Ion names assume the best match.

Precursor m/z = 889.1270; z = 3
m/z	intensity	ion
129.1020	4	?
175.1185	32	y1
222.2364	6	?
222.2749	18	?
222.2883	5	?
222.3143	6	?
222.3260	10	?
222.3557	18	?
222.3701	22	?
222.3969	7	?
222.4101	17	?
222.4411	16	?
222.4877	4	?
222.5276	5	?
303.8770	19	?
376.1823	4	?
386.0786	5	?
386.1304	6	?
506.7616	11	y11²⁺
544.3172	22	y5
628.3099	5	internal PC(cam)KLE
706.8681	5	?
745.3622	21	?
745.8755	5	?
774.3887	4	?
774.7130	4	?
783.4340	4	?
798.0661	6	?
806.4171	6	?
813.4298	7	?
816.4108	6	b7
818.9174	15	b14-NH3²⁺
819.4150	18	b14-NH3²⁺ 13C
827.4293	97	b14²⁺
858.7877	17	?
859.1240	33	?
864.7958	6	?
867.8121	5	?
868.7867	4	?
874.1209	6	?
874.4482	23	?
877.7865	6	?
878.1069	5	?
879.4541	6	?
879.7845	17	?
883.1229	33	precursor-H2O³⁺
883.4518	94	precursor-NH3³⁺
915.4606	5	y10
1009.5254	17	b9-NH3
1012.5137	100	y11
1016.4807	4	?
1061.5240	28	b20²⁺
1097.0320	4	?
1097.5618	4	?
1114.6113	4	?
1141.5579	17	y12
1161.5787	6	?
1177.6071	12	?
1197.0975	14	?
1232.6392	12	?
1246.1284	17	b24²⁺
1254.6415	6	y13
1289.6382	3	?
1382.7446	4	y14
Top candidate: MTSPSRRPIPC(cam)KLEPGGGAEAQAVR (very likely, 90%)
Theoretical neutral mass: 2664.3588 Da
Explained intensity: 55%
Bonds covered: 8 of 24
Taxon: Homo sapiens

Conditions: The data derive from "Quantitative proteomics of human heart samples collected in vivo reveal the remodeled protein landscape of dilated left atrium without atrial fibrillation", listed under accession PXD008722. The origin of the sample is Homo sapiens. Digestion enzyme: trypsin. The instrument in this experiment was Q Exactive; ions were fragmented by HCD.